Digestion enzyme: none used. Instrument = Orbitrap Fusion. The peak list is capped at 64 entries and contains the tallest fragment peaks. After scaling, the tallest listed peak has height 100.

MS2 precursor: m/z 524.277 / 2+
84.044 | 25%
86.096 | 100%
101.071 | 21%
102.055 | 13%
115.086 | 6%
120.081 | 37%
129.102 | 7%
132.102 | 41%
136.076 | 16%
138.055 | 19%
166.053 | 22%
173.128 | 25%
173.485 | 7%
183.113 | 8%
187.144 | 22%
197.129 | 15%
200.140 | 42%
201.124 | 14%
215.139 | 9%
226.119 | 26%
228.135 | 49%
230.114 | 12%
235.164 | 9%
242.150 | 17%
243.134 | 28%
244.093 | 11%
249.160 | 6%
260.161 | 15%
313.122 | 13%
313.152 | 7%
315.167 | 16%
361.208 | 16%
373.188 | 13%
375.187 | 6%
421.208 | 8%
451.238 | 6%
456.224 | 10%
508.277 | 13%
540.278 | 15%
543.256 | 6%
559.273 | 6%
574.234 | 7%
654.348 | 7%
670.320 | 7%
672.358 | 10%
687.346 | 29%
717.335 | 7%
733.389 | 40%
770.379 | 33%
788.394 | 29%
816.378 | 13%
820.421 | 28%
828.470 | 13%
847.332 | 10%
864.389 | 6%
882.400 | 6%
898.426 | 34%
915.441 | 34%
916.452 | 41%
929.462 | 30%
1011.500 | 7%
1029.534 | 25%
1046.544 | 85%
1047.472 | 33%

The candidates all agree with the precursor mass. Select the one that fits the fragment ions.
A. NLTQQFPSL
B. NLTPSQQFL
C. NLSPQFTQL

(C)

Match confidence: 0.99
Fragment ions: imm. L/I at 86.096, b2 at 228.135, a2 at 200.140, y1 at 132.102, b8 at 916.452, y6 at 733.389, imm. F at 120.081, b7-18 at 770.379, b7 at 788.394, b6 at 687.346, y7 at 820.421, y2-17 at 243.134, internal-PQ at 226.119, imm. Q-17 at 84.044, internal-LS-28 at 173.128, imm. Q at 101.071, y2-18 at 242.150, y3 at 361.208, b3 at 315.167, y2 at 260.161, b5 at 540.278, internal-LS at 201.124, y4 at 508.277, internal-PQF at 373.188, internal-TQ at 230.114, internal-LS-18 at 183.113, internal-SPQ at 313.152, b6-17 at 670.320